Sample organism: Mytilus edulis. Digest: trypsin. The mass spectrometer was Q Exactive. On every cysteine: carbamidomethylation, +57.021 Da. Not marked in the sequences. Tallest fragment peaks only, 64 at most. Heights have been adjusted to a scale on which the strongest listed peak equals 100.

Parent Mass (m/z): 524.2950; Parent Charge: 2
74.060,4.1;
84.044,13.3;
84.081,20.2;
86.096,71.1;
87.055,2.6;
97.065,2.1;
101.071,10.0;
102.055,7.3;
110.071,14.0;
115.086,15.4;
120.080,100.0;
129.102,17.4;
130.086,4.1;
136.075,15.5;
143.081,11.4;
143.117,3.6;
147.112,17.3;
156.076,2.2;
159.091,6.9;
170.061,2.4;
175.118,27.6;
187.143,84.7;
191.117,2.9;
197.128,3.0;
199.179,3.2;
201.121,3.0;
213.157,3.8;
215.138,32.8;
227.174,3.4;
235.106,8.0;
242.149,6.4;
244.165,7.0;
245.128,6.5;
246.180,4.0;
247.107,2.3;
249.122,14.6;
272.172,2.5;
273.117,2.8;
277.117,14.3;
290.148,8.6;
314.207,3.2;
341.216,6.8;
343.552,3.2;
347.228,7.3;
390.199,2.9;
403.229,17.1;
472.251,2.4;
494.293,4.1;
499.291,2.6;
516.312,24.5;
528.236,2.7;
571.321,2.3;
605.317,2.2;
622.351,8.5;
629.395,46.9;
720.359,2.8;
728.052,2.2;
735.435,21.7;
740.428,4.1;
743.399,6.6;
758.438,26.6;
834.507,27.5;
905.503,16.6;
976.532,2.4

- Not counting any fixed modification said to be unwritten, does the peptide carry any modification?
  Modifications to report: none.

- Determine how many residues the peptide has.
  9 residues in total.

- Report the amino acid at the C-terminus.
  R (arginine).

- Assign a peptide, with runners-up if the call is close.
  1) AAFELLIDR, probability 0.99

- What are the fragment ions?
  84.044: immonium E-H2O, 86.096: immonium L/I, 102.055: immonium E, 115.086: a2+, 120.080: immonium F, 143.081: b2+, 175.118: y1+, 199.179: internal-LL-CO, 227.174: internal-LL, 249.122: internal-FE-CO, 273.117: y2-NH3+, 277.117: internal-FE, 290.148: b3+, 390.199: internal-FEL, 403.229: y3+, 499.291: y4-NH3+, 516.312: y4+, 629.395: y5+, 740.428: b7-H2O+, 758.438: b7+, 905.503: y7+, 976.532: y8+
Probably mixed in: TLVIQFTVK (2+, m/z 524.82): 147.112: y1+, 215.138: b2+, 246.180: y2+, 314.207: b3+, 347.228: y3+, 494.293: y4+, 622.351: y5+, 735.435: y6+, 834.507: y7+